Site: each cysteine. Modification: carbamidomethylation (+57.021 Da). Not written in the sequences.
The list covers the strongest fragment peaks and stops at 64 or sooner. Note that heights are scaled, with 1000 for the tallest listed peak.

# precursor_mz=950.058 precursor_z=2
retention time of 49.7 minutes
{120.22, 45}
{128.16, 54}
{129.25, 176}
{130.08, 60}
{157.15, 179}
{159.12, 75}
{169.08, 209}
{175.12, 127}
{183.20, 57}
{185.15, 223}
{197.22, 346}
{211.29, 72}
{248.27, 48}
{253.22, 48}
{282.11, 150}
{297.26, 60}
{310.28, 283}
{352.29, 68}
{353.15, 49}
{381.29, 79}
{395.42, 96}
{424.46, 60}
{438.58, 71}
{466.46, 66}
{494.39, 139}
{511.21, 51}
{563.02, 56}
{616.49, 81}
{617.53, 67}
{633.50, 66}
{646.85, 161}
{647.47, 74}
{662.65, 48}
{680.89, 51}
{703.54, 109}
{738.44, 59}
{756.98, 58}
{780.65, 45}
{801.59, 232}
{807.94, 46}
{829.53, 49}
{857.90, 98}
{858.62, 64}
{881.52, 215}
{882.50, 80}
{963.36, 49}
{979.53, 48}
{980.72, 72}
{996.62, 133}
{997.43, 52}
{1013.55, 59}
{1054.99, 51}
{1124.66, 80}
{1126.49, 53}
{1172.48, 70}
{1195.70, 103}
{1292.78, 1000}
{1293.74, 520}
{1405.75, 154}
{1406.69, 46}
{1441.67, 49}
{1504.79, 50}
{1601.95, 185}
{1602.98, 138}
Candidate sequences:
#1 AILPVLPAKDTFPYVVR (99%)
PTMs: none; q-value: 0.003; Residues whose order the peaks leave open: A1-I2, P13-V16
Fragment annotation: y1 = 175.12, y5 = 633.50, y6 = 780.65, y7 = 881.52, y8 = 996.62, y9 = 1124.66, y9^2+ = 563.02, y10 = 1195.70, y11 = 1292.78, y11^2+ = 646.85, y12 = 1405.75, y12^2+ = 703.54, y13 = 1504.79, y14 = 1601.95, y14^2+ = 801.59, y15^2+ = 857.90, b2 = 185.15, b4 = 395.42, b5 = 494.39, y8-NH3 = 979.53, a5 = 466.46, a2 or y1-H2O = 157.15, imm(F) = 120.22, y7 M+1 = 882.50, y8 M+1 = 997.43, y11 M+1 = 1293.74, y12 M+1 = 1406.69, y14 M+1 = 1602.98

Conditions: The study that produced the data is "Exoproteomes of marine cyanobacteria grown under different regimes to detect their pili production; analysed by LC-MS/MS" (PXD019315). The sample was obtained from Synechococcus sp. Experimental condition: strain: WH7803; genotype: wild type; medium: ASW medium. The protease here was trypsin. Instrument and fragmentation method: Orbitrap Fusion, HCD. Fragment masses are of low resolution, good to about 0.5 m/z.